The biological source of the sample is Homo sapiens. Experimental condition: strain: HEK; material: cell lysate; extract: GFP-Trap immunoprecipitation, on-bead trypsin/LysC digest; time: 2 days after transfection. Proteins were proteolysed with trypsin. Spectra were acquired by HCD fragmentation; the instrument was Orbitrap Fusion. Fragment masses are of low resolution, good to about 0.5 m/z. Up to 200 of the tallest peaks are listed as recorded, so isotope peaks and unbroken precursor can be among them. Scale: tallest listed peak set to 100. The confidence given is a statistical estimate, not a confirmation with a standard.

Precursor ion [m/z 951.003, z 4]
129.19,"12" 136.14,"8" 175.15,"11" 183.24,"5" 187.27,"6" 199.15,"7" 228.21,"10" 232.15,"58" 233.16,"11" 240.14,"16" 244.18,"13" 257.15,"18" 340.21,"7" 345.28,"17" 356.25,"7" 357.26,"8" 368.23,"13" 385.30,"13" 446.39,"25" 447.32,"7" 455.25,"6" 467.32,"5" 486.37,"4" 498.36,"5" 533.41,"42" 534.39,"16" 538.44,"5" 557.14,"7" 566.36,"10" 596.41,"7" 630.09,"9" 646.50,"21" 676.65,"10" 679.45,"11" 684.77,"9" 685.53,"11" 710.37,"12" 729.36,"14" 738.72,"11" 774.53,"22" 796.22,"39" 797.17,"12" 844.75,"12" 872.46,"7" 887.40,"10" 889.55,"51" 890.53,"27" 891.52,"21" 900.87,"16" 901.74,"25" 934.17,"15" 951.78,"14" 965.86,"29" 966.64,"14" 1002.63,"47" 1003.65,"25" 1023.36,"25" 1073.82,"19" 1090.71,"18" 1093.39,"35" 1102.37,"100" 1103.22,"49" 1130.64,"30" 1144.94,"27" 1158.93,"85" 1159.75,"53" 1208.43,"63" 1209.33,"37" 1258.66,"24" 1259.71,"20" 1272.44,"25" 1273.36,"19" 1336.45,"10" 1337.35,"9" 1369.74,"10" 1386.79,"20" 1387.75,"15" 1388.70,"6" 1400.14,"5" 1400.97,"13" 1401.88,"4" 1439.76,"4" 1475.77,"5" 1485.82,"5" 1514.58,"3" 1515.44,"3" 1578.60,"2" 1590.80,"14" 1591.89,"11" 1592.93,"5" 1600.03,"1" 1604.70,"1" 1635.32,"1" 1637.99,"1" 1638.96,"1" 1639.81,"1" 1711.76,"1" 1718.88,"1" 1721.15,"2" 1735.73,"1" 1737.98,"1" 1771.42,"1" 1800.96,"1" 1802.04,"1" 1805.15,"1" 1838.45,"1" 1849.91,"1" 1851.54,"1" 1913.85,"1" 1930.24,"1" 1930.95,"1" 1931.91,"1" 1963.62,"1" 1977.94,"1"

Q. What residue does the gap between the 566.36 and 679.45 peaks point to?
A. Between the peaks lies a gap of 113.09, matching leucine or isoleucine (L/I), for which the residue mass is 113.08.

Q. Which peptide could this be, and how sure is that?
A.
1) LESVHIILRDGLEDPLEDTGLVQQQLDQLSTIGR (0.99)

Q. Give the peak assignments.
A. 175.15 y1, 232.15 y2, 345.28 y3, 446.39 y4, 533.41 y5, 646.50 y6, 774.53 y7, 889.55 y8, 1002.63 y9, 1130.64 y10, 1258.66 y11, 630.09 y11++, 1386.79 y12, 1485.82 y13, 566.36 b5, 679.45 b6, 340.21 b6++, 1475.77 b13, 738.72 b13++, 1590.80 b14, 796.22 b14++, 844.75 b15++, 1023.36 b18++, 1073.82 b19++, 1102.37 b20++, 1158.93 b21++, 1208.43 b22++, 1272.44 b23++, 1336.45 b24++, 1400.14 b25++, 934.17 b25+++, 1514.58 b27++, 1578.60 b28++, 872.46 y8-NH3, 1369.74 y12-NH3, 1439.76 y26-H2O++, 1093.39 b20-H2O++, 538.44 a5, 447.32 y4 isotope, 534.39 y5 isotope, 890.53 y8 isotope, 1003.65 y9 isotope, 1259.71 y11 isotope, 1387.75 y12 isotope, 1591.89 b14 isotope

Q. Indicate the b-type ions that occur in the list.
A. b5, b6, b13, b14, b15, b18, b19, b20, b21, b22, b23, b24, b25, b27 and b28.

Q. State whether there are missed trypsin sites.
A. The enzyme failed to cut after R9, giving a count of 1.

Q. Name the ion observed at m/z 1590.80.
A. m/z: 1590.80 | Ion: b14 | Description: the first 14 residues (LESVHIILRDGLED), charge 1+